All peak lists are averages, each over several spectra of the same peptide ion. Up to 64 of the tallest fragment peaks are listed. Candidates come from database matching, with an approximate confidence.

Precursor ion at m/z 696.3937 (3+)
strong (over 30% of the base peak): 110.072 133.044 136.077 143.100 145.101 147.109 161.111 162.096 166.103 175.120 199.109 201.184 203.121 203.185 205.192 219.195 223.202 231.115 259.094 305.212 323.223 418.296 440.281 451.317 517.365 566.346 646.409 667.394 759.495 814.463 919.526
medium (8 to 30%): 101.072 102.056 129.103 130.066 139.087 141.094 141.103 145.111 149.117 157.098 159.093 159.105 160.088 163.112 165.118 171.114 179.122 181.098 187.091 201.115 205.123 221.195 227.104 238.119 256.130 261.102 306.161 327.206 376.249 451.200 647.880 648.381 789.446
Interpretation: [iTRAQ8plex]-LVEIC[Carbamidomethyl]PTGVFTDK[iTRAQ8plex]
Posterior probability: 99%
Calculated mass: 2086.1594 Da
Source protein: NADH-quinone oxidoreductase subunit G (nuoG, P33602)
Location: 197-209
Taxon: Escherichia coli
Stretches of unproven order: P6-V9
Peak annotations: 451.317 y1 | 566.346 y2 | 667.394 y3 | 814.463 y4 | 418.296 b1 | 517.365 b2 | 646.409 b3 | 759.495 b4 | 919.526 b5 | 238.119 internal-PTG-H2O | 256.130 internal-PTG | 102.056 immonium E | 133.044 immonium C(cam) | 305.212 whole tag

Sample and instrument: Sample organism: Escherichia coli. Precursor fragmentation: HCD.